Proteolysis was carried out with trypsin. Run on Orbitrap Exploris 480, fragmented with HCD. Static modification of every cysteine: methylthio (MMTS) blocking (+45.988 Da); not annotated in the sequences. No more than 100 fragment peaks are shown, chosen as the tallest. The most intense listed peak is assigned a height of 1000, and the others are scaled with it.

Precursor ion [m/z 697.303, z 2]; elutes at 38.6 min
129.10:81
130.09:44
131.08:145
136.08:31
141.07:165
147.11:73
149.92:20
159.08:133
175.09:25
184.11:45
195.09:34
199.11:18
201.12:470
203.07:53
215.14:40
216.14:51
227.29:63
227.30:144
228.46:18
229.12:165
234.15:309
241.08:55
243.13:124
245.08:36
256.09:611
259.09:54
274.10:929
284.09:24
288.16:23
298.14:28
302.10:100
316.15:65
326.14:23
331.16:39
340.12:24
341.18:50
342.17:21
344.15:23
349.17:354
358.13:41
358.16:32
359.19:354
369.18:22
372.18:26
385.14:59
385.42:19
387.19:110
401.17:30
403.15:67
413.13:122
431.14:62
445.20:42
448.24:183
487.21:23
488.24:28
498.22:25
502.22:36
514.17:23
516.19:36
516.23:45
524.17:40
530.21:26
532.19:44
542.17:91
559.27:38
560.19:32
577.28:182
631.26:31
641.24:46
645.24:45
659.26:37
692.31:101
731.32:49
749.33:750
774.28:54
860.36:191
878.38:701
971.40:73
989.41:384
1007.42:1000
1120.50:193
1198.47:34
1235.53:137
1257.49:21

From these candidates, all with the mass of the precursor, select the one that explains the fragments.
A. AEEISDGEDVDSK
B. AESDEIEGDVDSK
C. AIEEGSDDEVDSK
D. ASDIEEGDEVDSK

Answer: D
Matched ions (b and y): 6 for A, 7 for B, 6 for C and 15 for D.

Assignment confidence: very strong
Assignments: 1007.42 [y9], 274.10 [b3], 749.33 [y7], 878.38 [y8], 256.09 [b3-H2O], 201.12 [int. DI-CO], 989.41 [y9-H2O], 349.17 [y3], 359.19 [a4], 234.15 [y2], 1120.50 [y10], 860.36 [y8-H2O], 448.24 [y4], 577.28 [y5], 229.12 [int. DI], 141.07 [b2-H2O], 131.08 [a2], 1235.53 [y11], 159.08 [b2], 243.13 [int. IE], 387.19 [b4], 692.31 [y6], 302.10 [int. EGD], 129.10 [y1-H2O], 147.11 [y1], 316.15 [int. SDI], 431.14 [int. EEGD], 241.08 [int. EE-H2O], 259.09 [int. EE], 203.07 [int. SD], 216.14 [y2-H2O], 731.32 [y7-H2O], 516.23 [b5], 130.09 [y1-NH3], 445.20 [int. SDIE], 215.14 [int. IE-CO], 331.16 [y3-H2O], 559.27 [y5-H2O], 245.08 [int. DE], 358.16 [int. DIE], 401.17 [int. GDEV], 488.24 [a5], 298.14 [int. SDI-H2O], 372.18 [int. IEE], 498.22 [b5-H2O], 284.09 [int. EGD-H2O], 344.15 [int. DEV], 326.14 [int. DEV-H2O], 487.21 [int. DIEE], 369.18 [b4-H2O]